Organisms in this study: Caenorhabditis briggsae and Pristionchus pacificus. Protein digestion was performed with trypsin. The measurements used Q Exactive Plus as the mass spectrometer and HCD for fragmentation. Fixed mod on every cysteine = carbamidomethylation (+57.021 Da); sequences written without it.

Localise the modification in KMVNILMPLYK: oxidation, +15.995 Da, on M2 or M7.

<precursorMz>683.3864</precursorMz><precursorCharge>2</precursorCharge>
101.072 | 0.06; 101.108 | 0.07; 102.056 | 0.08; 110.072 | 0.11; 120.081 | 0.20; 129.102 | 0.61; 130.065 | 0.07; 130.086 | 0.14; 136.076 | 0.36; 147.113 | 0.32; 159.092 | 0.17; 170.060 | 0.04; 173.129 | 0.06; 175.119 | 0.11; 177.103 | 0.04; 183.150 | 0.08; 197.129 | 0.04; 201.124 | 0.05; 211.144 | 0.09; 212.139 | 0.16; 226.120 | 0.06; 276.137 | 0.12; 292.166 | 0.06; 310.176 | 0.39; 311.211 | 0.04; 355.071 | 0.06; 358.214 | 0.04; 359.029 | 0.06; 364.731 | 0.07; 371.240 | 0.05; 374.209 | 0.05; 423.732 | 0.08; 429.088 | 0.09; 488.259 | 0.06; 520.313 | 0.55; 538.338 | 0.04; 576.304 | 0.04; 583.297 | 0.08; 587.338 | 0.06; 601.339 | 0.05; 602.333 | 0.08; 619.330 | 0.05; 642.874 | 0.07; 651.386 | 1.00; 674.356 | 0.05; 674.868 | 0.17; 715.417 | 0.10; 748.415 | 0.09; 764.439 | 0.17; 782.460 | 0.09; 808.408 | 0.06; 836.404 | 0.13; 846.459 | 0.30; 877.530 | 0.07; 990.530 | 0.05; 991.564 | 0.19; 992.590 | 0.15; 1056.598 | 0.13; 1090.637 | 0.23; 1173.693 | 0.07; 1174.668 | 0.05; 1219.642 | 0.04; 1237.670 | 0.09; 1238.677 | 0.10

The site that agrees with y6 at 764.439, y8 at 991.564 and y9 at 1090.637 is M2 and not M7. It sits on M2: KM(+15.99)VNILMPLYK.

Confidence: high
Fragment assignments:
651.386	precursor-64^2+
129.102	y1-18
520.313	y4
310.176	y2
136.076	immonium Y
147.113	y1
846.459	b7
1090.637	y9
991.564	y8
674.868	precursor-17^2+
764.439	y6
212.139	b2-64
992.590	b9-64
130.086	y1-17
1056.598	b9
276.137	b2
1238.677	y10 iso1
715.417	b6
782.460	b7-64
1237.670	y10
211.144	internal PL
183.150	internal PL-28
423.732	b7^2+
602.333	b5
877.530	y7
101.108	a1
292.166	y2-18
374.209	y6-17^2+
538.338	b5-64
311.211	b3-64
358.214	b6^2+